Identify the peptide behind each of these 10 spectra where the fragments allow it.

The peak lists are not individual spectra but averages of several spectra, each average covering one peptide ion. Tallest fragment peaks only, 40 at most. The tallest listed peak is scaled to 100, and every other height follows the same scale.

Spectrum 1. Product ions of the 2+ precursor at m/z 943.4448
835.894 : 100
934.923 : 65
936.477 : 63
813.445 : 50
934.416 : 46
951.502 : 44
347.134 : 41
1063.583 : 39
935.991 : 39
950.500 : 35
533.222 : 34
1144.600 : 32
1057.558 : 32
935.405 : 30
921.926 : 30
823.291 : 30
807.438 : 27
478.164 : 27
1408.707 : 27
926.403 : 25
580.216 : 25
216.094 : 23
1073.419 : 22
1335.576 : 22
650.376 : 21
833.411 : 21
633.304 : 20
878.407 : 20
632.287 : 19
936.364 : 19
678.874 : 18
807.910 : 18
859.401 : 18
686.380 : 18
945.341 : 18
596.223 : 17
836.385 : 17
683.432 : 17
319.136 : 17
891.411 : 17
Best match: NTMMTEDIHYVGFLSK
Chance of being right: 0.99
Ions assigned: 650.376: y6, 813.445: y7, 950.500: y8, 1063.583: y9, 1408.707: y12, 835.894: y14^2+, 216.094: b2, 347.134: b3, 478.164: b4, 823.291: b7, 936.364: b8, 1073.419: b9, 1335.576: b11, 319.136: a3, 934.416: p-H2O^2+, 934.923: p-NH3^2+, 836.385: y14^2+ 13C

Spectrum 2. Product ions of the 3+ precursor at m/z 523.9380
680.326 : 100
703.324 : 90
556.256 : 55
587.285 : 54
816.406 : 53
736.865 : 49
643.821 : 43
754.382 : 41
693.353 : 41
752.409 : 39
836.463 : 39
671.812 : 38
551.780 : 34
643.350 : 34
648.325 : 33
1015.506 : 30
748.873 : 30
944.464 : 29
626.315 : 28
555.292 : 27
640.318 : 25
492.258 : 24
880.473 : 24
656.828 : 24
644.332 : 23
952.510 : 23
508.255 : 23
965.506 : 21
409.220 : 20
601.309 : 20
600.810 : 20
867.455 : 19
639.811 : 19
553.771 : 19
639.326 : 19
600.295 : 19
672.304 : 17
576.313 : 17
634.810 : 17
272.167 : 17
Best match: PLWGTAQLFM(ox)HPR
Chance of being right: 0.99
Ions assigned: 272.167: y2, 409.220: y3, 556.256: y4, 703.324: y5, 816.406: y6, 944.464: y7, 1015.506: y8, 508.255: y8^2+, 587.285: y10^2+, 680.326: y11^2+, 736.865: y12^2+, 555.292: b5, 626.315: b6, 754.382: b7, 867.455: b8, 492.258: y4-CH4SO, 639.326: y5-CH4SO, 752.409: y6-CH4SO, 880.473: y7-CH4SO, 648.325: y11-CH4SO^2+, 671.812: y11-NH3^2+, 672.304: y11-NH3^2+ 13C

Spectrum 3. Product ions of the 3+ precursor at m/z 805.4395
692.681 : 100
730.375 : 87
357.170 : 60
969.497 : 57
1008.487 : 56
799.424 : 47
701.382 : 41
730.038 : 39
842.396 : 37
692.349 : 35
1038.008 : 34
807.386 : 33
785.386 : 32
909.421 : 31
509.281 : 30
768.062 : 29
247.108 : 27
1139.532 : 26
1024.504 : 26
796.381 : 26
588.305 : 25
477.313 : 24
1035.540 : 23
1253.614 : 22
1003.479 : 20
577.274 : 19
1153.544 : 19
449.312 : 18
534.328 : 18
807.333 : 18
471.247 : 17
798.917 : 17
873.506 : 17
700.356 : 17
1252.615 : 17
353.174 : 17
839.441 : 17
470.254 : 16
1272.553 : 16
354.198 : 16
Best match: LLLHGTLDATILEADHLTNPTR
Chance of being right: 0.90
Ions assigned: 588.305: y5, 701.382: y6, 1024.504: y9, 1153.544: y10, 577.274: y10^2+, 969.497: y18^2+, 1038.008: y19^2+, 692.349: y19^3+, 730.038: y20^3+, 477.313: b4, 534.328: b5, 509.281: b10-H2O^2+, 449.312: a4, 799.424: p-H2O^3+, 730.375: y20^3+ 13C

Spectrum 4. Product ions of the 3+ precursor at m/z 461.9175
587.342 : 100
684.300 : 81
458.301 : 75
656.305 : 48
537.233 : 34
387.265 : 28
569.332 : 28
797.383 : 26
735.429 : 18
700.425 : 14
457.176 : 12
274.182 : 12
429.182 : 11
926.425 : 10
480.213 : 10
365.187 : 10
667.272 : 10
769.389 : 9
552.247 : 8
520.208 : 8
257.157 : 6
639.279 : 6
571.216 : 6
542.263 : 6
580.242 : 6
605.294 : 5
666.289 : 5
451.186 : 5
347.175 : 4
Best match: NIHDGFLEAIVR
Chance of being right: 0.99
Ions assigned: 274.182: y2, 387.265: y3, 458.301: y4, 587.342: y5, 700.425: y6, 365.187: b3, 480.213: b4, 537.233: b5, 684.300: b6, 797.383: b7, 926.425: b8, 257.157: y2-NH3, 569.332: y5-H2O, 347.175: b3-H2O, 520.208: b5-NH3, 666.289: b6-H2O, 667.272: b6-NH3, 656.305: a6, 769.389: a7, 457.176: internal-HDGF

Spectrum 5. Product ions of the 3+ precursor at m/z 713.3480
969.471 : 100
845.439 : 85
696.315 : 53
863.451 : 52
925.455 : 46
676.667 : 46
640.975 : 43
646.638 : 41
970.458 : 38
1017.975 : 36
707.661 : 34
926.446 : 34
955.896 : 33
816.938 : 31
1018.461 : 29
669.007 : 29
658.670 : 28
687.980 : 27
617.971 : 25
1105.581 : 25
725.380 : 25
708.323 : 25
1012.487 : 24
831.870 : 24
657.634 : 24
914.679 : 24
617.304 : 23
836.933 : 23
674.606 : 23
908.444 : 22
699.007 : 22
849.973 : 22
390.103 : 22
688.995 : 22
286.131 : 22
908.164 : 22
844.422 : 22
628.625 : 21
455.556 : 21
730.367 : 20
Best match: NSSC(cam)GSTNLLLEHGAHIEAK
Chance of being right: 0.90
Ions assigned: 725.380: y7, 816.938: y15^2+, 845.439: y16^2+, 925.455: y17^2+, 617.304: y17^3+, 1012.487: y19^2+, 844.422: y8-H2O, 836.933: y16-NH3^2+, 707.661: p-NH3^3+

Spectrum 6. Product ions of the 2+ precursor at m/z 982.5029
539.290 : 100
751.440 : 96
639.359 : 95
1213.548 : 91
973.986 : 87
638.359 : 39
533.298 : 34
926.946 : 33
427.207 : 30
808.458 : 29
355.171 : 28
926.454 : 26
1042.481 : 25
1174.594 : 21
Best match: LPWAAVIGNHDQEGTLSR
Chance of being right: 0.90
Ions assigned: 533.298: y5, 1042.481: y9, 1213.548: y11, 539.290: b5, 638.359: b6, 751.440: b7, 808.458: b8, 1174.594: b11, 973.986: p-NH3^2+, 355.171: internal-PWA

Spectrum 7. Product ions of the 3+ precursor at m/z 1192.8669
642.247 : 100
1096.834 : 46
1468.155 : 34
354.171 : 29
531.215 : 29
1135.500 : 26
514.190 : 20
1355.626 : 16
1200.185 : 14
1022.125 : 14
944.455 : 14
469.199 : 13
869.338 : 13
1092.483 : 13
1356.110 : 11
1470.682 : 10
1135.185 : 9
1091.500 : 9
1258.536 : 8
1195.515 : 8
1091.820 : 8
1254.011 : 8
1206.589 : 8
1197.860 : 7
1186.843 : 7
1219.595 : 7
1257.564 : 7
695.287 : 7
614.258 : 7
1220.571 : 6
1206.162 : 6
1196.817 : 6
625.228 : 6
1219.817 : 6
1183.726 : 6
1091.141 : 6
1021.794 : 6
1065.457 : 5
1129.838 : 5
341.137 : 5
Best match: (ac)-MDPQQPEPVSYLC(cam)GDC(cam)GAENTLKPGDVIQC(cam)R
Chance of being right: 0.60
Ions assigned: 944.455: y8, 1468.155: y26^2+, 1096.834: y29^3+, 1135.185: y30^3+, 514.190: b4, 642.247: b5, 625.228: b5-NH3, 614.258: a5, 1186.843: p-H2O^3+, 469.199: internal-DPQQ

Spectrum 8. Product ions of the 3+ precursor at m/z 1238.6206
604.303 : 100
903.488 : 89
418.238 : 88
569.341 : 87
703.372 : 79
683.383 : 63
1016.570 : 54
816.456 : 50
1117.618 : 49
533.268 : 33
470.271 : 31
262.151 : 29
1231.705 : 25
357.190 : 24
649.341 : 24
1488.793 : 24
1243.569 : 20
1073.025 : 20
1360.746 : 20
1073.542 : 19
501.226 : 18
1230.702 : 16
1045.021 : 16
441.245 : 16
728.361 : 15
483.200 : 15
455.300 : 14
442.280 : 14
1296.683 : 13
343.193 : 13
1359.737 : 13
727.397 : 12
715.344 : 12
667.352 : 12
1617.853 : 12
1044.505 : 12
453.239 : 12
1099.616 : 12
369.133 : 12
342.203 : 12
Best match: NKNIVNPSSTGAILC(cam)GPNEMQEELTLSLVADGVSR
Chance of being right: 0.99
Ions assigned: 262.151: y2, 418.238: y4, 533.268: y5, 604.303: y6, 703.372: y7, 816.456: y8, 903.488: y9, 1016.570: y10, 1117.618: y11, 1230.702: y12, 1359.737: y13, 1488.793: y14, 1044.505: y19^2+, 1073.025: y20^2+, 357.190: b3, 470.271: b4, 569.341: b5, 683.383: b6, 1296.683: b13, 1099.616: y11-H2O, 453.239: b4-NH3, 442.280: a4, 343.193: internal-TGAI, 441.245: internal-NIVN, 455.300: internal-KNIV, 501.226: internal-PSSTGA, 1045.021: y19^2+ 13C, 1073.542: y20^2+ 13C, 1360.746: y13 13C

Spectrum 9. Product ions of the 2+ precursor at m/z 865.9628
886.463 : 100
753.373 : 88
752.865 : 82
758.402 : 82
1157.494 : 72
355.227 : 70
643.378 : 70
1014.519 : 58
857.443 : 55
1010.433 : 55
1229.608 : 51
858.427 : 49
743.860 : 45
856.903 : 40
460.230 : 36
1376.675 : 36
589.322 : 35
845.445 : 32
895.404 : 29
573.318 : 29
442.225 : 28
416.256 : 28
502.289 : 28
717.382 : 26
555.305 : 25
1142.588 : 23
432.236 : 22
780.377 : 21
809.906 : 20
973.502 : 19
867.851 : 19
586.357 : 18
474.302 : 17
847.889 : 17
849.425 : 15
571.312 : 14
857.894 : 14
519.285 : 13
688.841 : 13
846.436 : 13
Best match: LLQFSQQQDGGLQLR
Chance of being right: 0.99
Ions assigned: 416.256: y3, 586.357: y5, 643.378: y6, 758.402: y7, 886.463: y8, 1014.519: y9, 1142.588: y10, 1229.608: y11, 1376.675: y12, 688.841: y12^2+, 752.865: y13^2+, 355.227: b3, 502.289: b4, 589.322: b5, 717.382: b6, 845.445: b7, 973.502: b8, 743.860: y13-H2O^2+, 571.312: b5-H2O, 474.302: a4, 857.443: p-NH3^2+, 753.373: y13^2+ 13C, 846.436: b7 13C

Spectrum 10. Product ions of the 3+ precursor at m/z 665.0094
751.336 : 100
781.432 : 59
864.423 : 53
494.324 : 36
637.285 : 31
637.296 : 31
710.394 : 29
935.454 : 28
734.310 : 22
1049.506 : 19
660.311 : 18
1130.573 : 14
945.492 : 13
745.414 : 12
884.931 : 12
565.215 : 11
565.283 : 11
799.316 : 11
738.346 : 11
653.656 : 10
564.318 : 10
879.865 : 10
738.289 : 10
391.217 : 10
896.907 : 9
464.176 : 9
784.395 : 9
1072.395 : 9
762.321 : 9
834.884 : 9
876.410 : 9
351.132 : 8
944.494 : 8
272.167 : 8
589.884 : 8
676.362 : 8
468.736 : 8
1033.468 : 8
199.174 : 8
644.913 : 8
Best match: PAVLITDAYNALNNQGYR
Chance of being right: 0.90
Ions assigned: 637.296: y5, 751.336: y6, 864.423: y7, 935.454: y8, 1049.506: y9, 494.324: b5, 710.394: b7, 781.432: b8, 944.494: b9, 734.310: y6-NH3, 464.176: internal-DAYN

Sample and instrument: The sample was taken from Zea mays. Precursor fragmentation: CID.